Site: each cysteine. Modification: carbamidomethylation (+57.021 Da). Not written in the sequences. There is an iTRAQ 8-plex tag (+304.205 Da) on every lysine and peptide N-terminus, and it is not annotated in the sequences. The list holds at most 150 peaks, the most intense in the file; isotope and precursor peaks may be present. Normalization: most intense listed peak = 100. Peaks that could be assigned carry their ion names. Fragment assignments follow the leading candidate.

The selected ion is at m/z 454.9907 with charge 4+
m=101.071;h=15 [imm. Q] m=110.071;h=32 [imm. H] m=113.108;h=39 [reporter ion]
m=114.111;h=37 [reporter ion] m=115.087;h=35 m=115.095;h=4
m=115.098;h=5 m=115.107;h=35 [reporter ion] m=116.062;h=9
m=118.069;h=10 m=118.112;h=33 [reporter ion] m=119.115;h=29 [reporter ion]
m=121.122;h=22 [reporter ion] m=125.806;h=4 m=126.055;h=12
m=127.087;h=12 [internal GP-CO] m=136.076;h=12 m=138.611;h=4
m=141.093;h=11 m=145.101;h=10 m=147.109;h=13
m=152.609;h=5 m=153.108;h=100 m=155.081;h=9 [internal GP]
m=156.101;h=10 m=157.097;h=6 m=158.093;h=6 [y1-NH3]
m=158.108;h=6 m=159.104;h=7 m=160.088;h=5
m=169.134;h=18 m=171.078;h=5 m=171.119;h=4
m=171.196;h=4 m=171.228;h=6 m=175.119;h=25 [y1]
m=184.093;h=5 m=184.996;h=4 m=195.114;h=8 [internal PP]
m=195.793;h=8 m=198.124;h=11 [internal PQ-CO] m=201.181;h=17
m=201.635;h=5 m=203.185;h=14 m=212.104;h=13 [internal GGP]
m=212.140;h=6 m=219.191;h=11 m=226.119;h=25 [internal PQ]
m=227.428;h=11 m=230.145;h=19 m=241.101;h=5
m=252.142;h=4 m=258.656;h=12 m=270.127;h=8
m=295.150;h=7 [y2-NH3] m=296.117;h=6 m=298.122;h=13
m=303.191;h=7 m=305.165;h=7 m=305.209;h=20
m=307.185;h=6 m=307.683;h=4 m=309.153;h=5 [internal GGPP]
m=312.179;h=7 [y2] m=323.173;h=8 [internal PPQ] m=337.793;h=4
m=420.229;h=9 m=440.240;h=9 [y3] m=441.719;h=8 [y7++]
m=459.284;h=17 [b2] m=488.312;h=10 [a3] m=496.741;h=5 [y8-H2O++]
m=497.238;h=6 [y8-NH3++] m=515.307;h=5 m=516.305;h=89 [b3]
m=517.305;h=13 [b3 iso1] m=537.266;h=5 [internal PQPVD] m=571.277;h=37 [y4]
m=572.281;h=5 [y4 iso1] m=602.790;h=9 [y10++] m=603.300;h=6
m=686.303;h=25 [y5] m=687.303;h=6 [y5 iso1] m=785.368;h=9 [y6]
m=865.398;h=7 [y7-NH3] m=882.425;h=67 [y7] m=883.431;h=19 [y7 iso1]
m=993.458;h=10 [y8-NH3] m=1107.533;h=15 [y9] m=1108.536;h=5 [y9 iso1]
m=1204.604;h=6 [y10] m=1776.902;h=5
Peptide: PGGPPPQPVDMQHR
ID confidence: almost certain
Could also be: -
Elemental formula: C72[13C]7H125N24[15N]O22S | Theoretical neutral mass: 1815.9357 Da | Error: -1.1 ppm | Intensity explained: 59% | Taxon: Capra hircus | Precursor neutral mass: 1815.934 Da

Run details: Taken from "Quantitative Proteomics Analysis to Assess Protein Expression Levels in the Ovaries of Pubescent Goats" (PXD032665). Sample species: Capra hircus. Recorded for this sample: strain: Anhui white goat; material: ovary; itraq mix: prepubertal and pubertal ovaries. The protease used was trypsin. Instrument: Q Exactive HF.